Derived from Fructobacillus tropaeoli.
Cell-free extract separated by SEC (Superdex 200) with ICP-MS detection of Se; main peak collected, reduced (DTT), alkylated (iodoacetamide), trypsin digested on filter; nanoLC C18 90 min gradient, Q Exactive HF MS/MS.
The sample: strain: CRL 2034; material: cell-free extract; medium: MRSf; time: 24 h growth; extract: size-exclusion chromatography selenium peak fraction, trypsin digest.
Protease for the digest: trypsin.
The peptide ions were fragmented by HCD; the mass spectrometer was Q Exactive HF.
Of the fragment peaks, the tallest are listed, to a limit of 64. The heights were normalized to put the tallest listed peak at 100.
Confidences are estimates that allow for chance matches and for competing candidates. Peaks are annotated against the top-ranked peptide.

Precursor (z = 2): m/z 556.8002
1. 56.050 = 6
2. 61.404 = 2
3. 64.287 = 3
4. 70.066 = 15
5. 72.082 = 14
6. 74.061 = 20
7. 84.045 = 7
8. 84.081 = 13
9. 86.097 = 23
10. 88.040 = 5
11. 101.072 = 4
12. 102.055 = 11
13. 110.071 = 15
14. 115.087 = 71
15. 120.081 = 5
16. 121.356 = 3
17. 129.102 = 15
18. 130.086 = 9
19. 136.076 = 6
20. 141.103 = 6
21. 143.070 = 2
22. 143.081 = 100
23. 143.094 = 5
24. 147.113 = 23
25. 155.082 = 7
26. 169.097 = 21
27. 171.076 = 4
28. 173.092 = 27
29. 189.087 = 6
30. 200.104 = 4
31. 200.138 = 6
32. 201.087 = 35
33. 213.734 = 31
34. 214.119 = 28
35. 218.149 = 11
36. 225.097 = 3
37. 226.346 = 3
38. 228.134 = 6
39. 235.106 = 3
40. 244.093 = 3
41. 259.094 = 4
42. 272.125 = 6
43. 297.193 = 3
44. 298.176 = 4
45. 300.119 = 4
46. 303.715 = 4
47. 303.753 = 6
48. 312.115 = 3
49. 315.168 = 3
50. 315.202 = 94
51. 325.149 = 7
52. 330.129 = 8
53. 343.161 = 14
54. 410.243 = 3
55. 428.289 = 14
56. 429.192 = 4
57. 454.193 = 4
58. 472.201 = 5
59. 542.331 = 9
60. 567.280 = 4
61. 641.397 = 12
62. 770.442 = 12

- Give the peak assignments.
  70.066	immonium P
72.082	immonium V
84.045	immonium E-H2O
84.081	immonium K-NH3
86.097	immonium L/I
102.055	immonium E
115.087	a2
129.102	y1-H2O
130.086	y1-NH3
141.103	int PA-CO
143.081	b2
147.113	y1
169.097	int PA
173.092	int AE-CO
200.138	y2-H2O
201.087	int AE
214.119	b3
218.149	y2
228.134	int NI
259.094	int EE
272.125	int AAE
297.193	y3-H2O
298.176	y3-NH3
315.168	a4
315.202	y3
325.149	b4-H2O
330.129	int AEE
343.161	b4
428.289	y4
454.193	b5-H2O
472.201	b5
542.331	y5
641.397	y6
770.442	y7

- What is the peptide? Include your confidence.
  AAAEEVNIPAK
Est. probability: 99%
Lower-ranked matches: none in contention

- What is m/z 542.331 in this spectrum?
  m/z 542.331 represents y5, namely the last 5 residues (NIPAK), charge 1+.

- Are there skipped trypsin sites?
  Zero.

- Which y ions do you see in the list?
  y1, y2, y3, y4, y5, y6 and y7.